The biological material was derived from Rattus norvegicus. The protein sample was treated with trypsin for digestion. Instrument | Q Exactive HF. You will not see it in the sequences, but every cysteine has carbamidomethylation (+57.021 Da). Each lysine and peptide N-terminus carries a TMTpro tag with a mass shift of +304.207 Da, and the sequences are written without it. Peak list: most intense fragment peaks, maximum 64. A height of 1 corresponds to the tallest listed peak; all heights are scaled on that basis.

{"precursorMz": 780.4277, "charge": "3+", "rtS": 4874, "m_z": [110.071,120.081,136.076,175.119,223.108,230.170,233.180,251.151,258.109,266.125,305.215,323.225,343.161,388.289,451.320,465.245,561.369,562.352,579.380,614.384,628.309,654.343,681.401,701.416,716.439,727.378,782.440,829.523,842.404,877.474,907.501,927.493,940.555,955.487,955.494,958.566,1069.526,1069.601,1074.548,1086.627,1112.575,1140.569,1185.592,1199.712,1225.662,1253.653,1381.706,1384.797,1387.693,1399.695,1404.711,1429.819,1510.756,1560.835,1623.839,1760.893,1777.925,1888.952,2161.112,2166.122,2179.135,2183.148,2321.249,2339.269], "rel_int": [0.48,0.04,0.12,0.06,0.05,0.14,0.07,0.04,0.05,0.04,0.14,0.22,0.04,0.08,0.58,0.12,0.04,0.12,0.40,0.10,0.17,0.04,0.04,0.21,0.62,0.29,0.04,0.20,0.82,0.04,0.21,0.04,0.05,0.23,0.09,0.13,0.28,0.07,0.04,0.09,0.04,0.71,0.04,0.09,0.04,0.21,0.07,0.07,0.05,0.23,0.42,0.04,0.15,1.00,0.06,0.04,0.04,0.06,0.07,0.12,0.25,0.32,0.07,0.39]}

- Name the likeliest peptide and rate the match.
  CYVDINALQELHQK
Estimated confidence: 99%

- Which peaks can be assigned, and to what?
  imm(H) (110.071) | imm(Y) (136.076) | int(LH) (251.151) | int(QE) (258.109) | int(HQ) (266.125) | whole tag (305.215) | int(DIN) (343.161) | y(1) (451.320) | b(1) (465.245) | y(2)-18 (561.369) | y(2)-17 (562.352) | y(2) (579.380) | b(2) (628.309) | y(3) (716.439) | b(3) (727.378) | y(4) (829.523) | b(4) (842.404) | a(5) (927.493) | y(5)-18 (940.555) | b(5) (955.487) | y(5) (958.566) | b(6) (1069.526) | y(6)-17 (1069.601) | y(6) (1086.627) | a(7) (1112.575) | b(7) (1140.569) | y(7) (1199.712) | a(8) (1225.662) | b(8) (1253.653) | b(9) (1381.706) | y(9) (1384.797) | b(10) (1510.756) | b(11) (1623.839) | b(12) (1760.893) | b(13) (1888.952) | p (2339.269)

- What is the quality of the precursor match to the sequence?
  Theoretical m/z = 780.4273, thus error = +0.5 ppm.

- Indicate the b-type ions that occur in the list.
  b1, b2, b3, b4, b5, b6, b7, b8, b9, b10, b11, b12 and b13.

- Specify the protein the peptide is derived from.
  Tetratricopeptide repeat protein 39C (Ttc39c, Q0VGK2), residues 111 to 124.